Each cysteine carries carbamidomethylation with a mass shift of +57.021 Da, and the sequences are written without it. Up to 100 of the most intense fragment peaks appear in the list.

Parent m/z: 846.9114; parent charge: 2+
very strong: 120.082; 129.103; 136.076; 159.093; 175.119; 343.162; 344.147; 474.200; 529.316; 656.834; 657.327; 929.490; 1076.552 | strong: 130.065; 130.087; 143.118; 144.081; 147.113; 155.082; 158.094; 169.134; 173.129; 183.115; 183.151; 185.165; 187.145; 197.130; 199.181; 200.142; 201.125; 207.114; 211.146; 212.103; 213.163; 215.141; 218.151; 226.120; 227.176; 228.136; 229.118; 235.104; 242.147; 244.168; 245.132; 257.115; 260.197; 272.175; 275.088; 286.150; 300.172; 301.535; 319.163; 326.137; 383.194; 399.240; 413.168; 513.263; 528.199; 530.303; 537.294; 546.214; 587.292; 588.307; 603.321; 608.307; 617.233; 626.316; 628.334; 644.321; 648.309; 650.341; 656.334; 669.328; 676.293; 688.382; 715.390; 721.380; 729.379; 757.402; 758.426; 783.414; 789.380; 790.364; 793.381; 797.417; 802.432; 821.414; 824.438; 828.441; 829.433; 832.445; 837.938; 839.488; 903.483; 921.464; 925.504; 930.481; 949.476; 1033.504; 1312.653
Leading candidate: [Formyl]-DISSDAFTALDPLGDK
Posterior probability: 0.80
Assigned peaks: immonium F = 120.082; y1-H2O = 129.103; y1-NH3 = 130.087; y1 = 147.113; a2 = 229.118; b2 = 257.115; y3 = 319.163; b3-H2O = 326.137; b3 = 344.147; internal DPLG = 383.194; b4-H2O = 413.168; b5-H2O = 528.199; b5 = 546.214; b6 = 617.233; y6-H2O = 626.316; y6 = 644.321; y7 = 757.402; y8 = 828.441; y9 = 929.490; y10 = 1076.552

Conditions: The sample was prepared from Homo sapiens. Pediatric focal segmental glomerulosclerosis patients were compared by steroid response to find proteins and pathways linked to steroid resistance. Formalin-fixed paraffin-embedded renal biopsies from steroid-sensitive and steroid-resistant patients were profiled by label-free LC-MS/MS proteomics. The enzyme used for digestion was trypsin. Fragmentation was carried out by HCD, with Q Exactive HF as the instrument.